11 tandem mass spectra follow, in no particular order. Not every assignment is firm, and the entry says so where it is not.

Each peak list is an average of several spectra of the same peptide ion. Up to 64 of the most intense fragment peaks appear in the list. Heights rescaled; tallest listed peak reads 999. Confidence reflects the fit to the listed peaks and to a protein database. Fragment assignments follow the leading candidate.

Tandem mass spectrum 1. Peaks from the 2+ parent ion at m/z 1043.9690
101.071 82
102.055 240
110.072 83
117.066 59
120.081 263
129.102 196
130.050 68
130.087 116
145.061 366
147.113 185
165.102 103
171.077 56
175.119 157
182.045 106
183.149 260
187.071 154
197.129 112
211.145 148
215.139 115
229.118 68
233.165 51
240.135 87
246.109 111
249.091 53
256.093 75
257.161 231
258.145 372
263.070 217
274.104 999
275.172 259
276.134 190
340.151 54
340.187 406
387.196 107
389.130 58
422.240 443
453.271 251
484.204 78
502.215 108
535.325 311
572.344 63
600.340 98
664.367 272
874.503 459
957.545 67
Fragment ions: 274.104 b3; 874.503 y7; 422.240 y3; 340.187 PIE internal; 258.145 y2-NH3; 145.061 b2; 535.325 y4; 664.367 y5; 120.081 Imm-F; 183.149 PI-CO internal; 275.172 y2; 453.271 PIEL internal; 102.055 Imm-E; 257.161 y2-H2O; 263.070 DM[Oxidation] internal; 129.102 y1-H2O; 276.134 FQ internal; 147.113 y1; 187.071 GE internal; 211.145 PI internal; 130.087 y1-NH3; 246.109 a3; 502.215 b5; 600.340 PIELF internal; 101.071 Imm-Q; 484.204 b5-H2O; 256.093 b3-H2O; 229.118 ID internal; 957.545 y8-CH4SO; 117.066 a2; 249.091 M[Oxidation]T internal
Leading candidate: SGEIDM[Oxidation]TN[Deamidated]NSM[Oxidation]PIELFQK (confidence 0.55); SGEIDM[Oxidation]TNN[Deamidated]SM[Oxidation]PIELFQK (confidence 0.45)
The doubt is over which residue is modified.
Species: Escherichia coli

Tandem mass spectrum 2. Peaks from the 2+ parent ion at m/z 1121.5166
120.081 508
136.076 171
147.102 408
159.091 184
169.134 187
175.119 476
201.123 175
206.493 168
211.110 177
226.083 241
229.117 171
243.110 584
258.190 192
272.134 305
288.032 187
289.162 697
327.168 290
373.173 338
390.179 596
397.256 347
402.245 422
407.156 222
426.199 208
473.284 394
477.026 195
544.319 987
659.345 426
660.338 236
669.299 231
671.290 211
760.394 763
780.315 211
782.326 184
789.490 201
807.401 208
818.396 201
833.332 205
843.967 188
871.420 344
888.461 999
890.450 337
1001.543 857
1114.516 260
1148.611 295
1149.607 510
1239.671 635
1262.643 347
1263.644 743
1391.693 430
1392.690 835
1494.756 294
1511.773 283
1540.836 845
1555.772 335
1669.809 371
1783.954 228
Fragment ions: 888.461 y8; 544.319 y5; 1001.543 y9; 1392.690 y12; 760.394 y7; 1263.644 y11; 289.162 y2; 120.081 Imm-F; 175.119 y1; 659.345 y6; 402.245 y3; 473.284 y4; 1669.809 y14; 871.420 y8-NH3; 373.173 b4; 1555.772 y13; 272.134 y2-NH3; 1148.611 y10; 660.338 y6 iso1; 669.299 b7-H2O; 407.156 ENY internal; 426.199 b5-H2O; 833.332 b8-NH3; 201.123 LN[Deamidated]-CO internal; 136.076 Imm-Y; 229.117 LN[Deamidated] internal
Leading candidate: SGLN[Deamidated]AENYEN[Deamidated]FIQTDAAINR (confidence 0.90); SGLN[Deamidated]AEN[Deamidated]YENFIQTDAAINR (confidence 0.05)
The doubt is over which residue is modified.
Modifications: deamidation on N4 and deamidation on N10 | Calculated monoisotopic mass: 2241.0186 Da | Species: Escherichia coli | Residues the ladder does not order: S1-N4, A5-E6

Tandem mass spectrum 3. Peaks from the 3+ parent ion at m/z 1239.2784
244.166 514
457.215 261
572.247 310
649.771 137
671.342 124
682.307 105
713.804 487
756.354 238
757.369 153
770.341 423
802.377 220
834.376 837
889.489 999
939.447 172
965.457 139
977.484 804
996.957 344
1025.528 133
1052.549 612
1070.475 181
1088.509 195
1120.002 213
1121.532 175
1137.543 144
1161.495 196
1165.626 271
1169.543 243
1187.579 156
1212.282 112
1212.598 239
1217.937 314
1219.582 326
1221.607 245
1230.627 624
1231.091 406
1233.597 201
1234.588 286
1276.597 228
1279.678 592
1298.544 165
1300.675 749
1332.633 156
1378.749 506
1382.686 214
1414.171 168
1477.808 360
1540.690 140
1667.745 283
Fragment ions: 889.489 y8; 834.376 b14 2+; 1052.549 y9; 1279.678 y11; 1378.749 y12; 713.804 b12 2+; 770.341 b13 2+; 1477.808 y13; 996.957 b17 2+; 1217.937 prec-CH4SO 3+; 572.247 b5; 1667.745 b14; 1165.626 y10; 457.215 b4; 1169.543 b20 2+; 1120.002 b19 2+; 1233.597 prec-NH3 3+; 1161.495 b10; 1070.475 b18 2+; 939.447 b16 2+; 1414.171 b24 2+; 1298.544 b11; 1332.633 b23 2+; 649.771 b11 2+; 671.342 PIDM[Oxidation]VV internal
Leading candidate: RGQDDAIM[Oxidation]EEHQIQPIDM[Oxidation]VVVNLYPFAQTVAR (confidence 0.99)
Modifications: oxidation on M8 and oxidation on M18 | Calculated monoisotopic mass: 3714.8134 Da | Species: Escherichia coli | Residues the ladder does not order: R1-D4, A6-E10, P15-I16, P25-R32

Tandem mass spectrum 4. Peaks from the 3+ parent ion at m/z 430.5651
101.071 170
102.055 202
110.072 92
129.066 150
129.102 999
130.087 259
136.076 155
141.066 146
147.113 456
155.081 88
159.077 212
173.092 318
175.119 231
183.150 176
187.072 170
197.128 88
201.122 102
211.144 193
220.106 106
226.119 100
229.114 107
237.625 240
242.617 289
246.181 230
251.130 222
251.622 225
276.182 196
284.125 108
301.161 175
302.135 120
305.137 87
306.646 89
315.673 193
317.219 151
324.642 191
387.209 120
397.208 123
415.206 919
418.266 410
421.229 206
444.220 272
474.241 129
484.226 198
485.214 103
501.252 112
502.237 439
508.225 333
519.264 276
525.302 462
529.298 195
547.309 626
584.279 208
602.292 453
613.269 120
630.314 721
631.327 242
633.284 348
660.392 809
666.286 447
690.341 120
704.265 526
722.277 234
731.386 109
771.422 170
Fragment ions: 129.102 y1-H2O; 415.206 b4; 660.392 y6; 547.309 y5; 147.113 y1; 502.237 b5; 418.266 y4; 173.092 TA internal; 242.617 b5-H2O 2+; 130.087 y1-NH3; 246.181 y2; 251.622 b5 2+; 102.055 Imm-E; 484.226 b5-H2O; 529.298 y5-H2O; 301.161 b3; 101.071 Imm-Q; 771.422 y7-NH3; 317.219 y3; 474.241 a5; 387.209 a4; 613.269 b6-NH3; 302.135 ETA internal; 284.125 ETA-H2O internal; 485.214 b5-NH3; 201.122 y4-NH3 2+; 306.646 b6-H2O 2+; 155.081 TA-H2O internal
Leading candidate: RGSNSQLETAVK (confidence 0.99)
Modifications: none | Calculated monoisotopic mass: 1288.6735 Da | Residues the ladder does not order: R1-S3

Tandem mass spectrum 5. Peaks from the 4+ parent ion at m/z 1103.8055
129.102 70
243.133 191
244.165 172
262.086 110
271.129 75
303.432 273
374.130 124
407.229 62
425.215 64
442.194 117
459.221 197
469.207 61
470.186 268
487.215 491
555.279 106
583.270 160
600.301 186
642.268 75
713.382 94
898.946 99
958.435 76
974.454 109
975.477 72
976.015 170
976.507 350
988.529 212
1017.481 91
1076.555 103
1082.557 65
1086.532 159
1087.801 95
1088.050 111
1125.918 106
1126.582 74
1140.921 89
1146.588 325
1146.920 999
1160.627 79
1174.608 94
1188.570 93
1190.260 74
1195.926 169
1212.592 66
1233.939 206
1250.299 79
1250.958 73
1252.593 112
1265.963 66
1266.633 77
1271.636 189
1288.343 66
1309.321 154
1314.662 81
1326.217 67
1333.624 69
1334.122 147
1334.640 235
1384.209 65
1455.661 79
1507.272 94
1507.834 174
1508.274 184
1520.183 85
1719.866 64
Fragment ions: 1146.920 y33 3+; 487.215 b5; 470.186 b5-NH3; 988.529 y19 2+; 1233.939 y35 3+; 459.221 a5; 1271.636 y36 3+; 600.301 b6; 244.165 y2; 1195.926 y34 3+; 583.270 b6-NH3; 1309.321 y37 3+; 374.130 b4; 1088.050 prec-CH4SO 4+ iso1; 262.086 NM[Oxidation] internal; 974.454 b9; 1087.801 prec-CH4SO 4+; 1507.272 y29 2+; 713.382 b7; 129.102 y1-H2O; 1719.866 y33 2+; 407.229 y3; 469.207 b5-H2O
Leading candidate: SGDNIILNM[Oxidation]PN[Deamidated]NVTFDSSSATLKPAGANTLTGVAM[Oxidation]VLKEYPK (confidence 0.30); SGDNIILNM[Oxidation]PNN[Deamidated]VTFDSSSATLKPAGANTLTGVAM[Oxidation]VLKEYPK (confidence 0.25)
The doubt is over which residue is modified.

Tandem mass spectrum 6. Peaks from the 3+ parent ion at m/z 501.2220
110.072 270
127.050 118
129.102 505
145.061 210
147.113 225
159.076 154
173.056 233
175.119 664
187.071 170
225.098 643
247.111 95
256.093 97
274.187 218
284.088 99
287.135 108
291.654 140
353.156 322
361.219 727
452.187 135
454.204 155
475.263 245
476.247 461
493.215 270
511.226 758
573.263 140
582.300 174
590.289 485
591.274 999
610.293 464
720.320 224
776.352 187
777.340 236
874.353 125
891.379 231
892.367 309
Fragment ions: 591.274 y5; 511.226 b5; 361.219 y3; 175.119 y1; 225.098 b2; 610.293 b6; 476.247 y4; 353.156 b3; 892.367 y8; 110.072 Imm-H; 493.215 b5-H2O; 777.340 y7; 173.056 N[Deamidated]G internal; 720.320 y6; 274.187 y2; 145.061 N[Deamidated]G-CO internal; 582.300 a6; 187.071 GE internal; 454.204 b4; 159.076 TG internal; 573.263 y5-H2O; 874.353 y8-H2O; 287.135 y5-H2O 2+; 247.111 b5-H2O 2+
Leading candidate: SHQTGVN[Deamidated]GEN[Deamidated]N[Deamidated]SVR (confidence 0.99)
Modifications: deamidation on N7, deamidation on N10 and deamidation on N11 | Calculated monoisotopic mass: 1500.6441 Da | Species: Escherichia coli | Residues the ladder does not order: S1-H2

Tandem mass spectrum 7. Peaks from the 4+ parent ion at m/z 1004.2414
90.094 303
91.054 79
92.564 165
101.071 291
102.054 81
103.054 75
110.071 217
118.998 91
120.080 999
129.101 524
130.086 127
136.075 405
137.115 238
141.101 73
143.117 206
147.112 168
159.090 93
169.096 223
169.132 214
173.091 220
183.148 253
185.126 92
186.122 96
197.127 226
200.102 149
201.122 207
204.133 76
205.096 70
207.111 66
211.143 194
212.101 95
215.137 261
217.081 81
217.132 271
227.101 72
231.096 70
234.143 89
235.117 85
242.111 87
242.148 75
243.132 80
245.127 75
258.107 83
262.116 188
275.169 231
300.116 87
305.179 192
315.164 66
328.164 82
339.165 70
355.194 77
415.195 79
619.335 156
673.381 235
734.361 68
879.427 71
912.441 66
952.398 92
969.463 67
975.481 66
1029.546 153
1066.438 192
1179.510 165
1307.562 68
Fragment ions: 120.080 Imm-F; 129.101 y1-H2O; 101.071 Imm-Q; 673.381 y7; 275.169 y3; 110.071 Imm-H; 147.112 y1; 1029.546 y10; 130.086 y1-NH3; 186.122 y2-H2O; 300.116 b3; 102.054 Imm-E; 204.133 y2; 315.164 IGGS internal
Leading candidate: SDPFTSPLCEFDNVLLTPHIGGSTQEAQENIGLEVAGK (confidence 0.60)

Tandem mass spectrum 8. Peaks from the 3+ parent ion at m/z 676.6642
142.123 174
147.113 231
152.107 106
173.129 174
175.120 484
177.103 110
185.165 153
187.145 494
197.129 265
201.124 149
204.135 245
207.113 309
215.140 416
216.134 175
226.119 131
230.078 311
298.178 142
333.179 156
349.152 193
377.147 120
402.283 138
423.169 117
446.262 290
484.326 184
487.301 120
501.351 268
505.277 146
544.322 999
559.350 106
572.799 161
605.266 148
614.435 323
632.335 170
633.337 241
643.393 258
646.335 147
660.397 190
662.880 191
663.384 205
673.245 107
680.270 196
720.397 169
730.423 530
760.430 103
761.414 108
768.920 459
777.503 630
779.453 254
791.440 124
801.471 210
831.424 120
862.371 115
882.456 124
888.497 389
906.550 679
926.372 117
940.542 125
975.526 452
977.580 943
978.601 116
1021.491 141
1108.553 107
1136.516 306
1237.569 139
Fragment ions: 544.322 y5; 730.423 y7; 175.120 y1; 975.526 y10; 888.497 y9; 207.113 a2; 643.393 y6; 349.152 QYG internal; 605.266 b5; 487.301 y4
Leading candidate: SFQNQYGN[Deamidated]ISSASVGAIQR (confidence 0.85); SFQN[Deamidated]QYGNISSASVGAIQR (confidence 0.10)
The doubt is over which residue is modified.
Modifications: deamidation on N8 | Calculated monoisotopic mass: 2026.9708 Da | Species: Escherichia coli | Residues the ladder does not order: S1-Q5, Y6-I9, S11-A12, A16-Q18

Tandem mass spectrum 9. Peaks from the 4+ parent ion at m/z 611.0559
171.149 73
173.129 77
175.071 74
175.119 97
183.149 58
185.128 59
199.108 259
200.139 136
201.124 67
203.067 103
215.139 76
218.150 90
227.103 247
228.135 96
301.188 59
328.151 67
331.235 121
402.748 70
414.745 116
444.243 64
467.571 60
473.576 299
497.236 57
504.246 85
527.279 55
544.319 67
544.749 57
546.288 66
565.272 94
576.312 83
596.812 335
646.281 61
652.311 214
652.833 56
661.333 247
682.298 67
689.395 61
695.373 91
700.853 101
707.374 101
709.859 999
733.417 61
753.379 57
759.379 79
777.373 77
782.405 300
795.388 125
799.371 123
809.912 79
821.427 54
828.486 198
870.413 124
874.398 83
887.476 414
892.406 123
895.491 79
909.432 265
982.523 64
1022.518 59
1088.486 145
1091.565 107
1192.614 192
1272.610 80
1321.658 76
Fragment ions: 709.859 y13 2+; 887.476 y8; 596.812 y11 2+; 473.576 y13 3+; 199.108 PE-CO internal; 661.333 y12 2+; 227.103 PE internal; 1192.614 y11; 200.139 y2-H2O; 795.388 b7; 892.406 b8-H2O; 331.235 y3; 1091.565 y10; 203.067 b2; 700.853 y13-H2O 2+; 218.150 y2; 777.373 b7-H2O; 1321.658 y12; 215.139 TL internal; 175.071 a2; 328.151 PET internal; 201.124 y2-NH3; 546.288 y10 2+; 444.243 y8 2+; 185.128 LA internal
Leading candidate: SDYKSTLN[Deamidated]LPETGFPMRGDLAK (confidence 0.90)
Modifications: deamidation on N8 | Calculated monoisotopic mass: 2440.1944 Da | Species: Escherichia coli | Residues the ladder does not order: S1-D2, Y3-L7, N8-L9, G13-F14, P15-D19, A21-K22

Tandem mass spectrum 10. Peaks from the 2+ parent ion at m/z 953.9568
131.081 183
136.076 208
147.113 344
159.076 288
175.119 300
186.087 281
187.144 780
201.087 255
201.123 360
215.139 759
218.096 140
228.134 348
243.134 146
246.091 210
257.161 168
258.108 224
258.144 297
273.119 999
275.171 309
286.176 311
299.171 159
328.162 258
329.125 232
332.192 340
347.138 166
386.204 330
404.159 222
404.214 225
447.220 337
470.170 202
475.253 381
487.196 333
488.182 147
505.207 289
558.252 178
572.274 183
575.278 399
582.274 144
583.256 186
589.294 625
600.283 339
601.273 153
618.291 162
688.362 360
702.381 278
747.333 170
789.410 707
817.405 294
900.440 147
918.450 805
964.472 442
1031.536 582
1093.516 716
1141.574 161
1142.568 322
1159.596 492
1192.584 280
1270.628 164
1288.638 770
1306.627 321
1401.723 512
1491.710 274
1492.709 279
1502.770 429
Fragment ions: 918.450 y8; 187.144 TL-CO internal; 1288.638 y11; 215.139 TL internal; 789.410 y7; 589.294 y5; 1031.536 y9; 1401.723 y12; 1159.596 y10; 1502.770 y13; 475.253 y4; 201.123 SL internal; 228.134 LN internal; 147.113 y1; 386.204 y3-H2O; 1142.568 y10-NH3; 275.171 y2; 258.144 y2-NH3; 817.405 y14 2+; 159.076 b2; 186.087 NA internal; 702.381 y6; 201.087 AE internal; 404.214 y3; 258.108 EQ internal; 131.081 a2; 257.161 y2-H2O; 1270.628 y11-H2O; 299.171 LNA internal; 900.440 y8-H2O; 488.182 b5-H2O; 243.134 LE internal
Leading candidate: SAN[Deamidated]MTLEQLESLNAEQK (confidence 0.99)
Modifications: deamidation on N3 | Calculated monoisotopic mass: 1905.8990 Da | Species: Escherichia coli | Residues the ladder does not order: S1-A2

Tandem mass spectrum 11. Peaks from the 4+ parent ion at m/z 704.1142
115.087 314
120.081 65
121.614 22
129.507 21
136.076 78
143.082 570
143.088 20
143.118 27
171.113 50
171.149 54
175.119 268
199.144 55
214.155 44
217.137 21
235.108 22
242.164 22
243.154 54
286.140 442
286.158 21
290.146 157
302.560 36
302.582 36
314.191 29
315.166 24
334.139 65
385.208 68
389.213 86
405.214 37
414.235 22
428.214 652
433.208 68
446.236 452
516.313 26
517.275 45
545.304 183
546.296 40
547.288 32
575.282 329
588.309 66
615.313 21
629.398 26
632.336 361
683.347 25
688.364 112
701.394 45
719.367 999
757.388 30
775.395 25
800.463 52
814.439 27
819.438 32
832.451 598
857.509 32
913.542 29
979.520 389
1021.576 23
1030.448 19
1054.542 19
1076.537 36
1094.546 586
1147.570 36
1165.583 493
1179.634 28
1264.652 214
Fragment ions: 428.214 DIAQ internal; 446.236 y4; 175.119 y1; 385.208 LAAE internal; 588.309 y6; 800.463 y8; 701.394 y7; 517.275 y5; 913.542 y9; 315.166 b4; 414.235 b5
Leading candidate: SGGLVVN[Deamidated]DIAQLAGMSEQEIVLAAEAAR (confidence 0.90)
Modifications: deamidation on N7 | Calculated monoisotopic mass: 2812.4277 Da | Residues the ladder does not order: S1-L4, V6-E19, E25-A27

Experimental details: The material is from Escherichia coli. How were the ions fragmented? By HCD.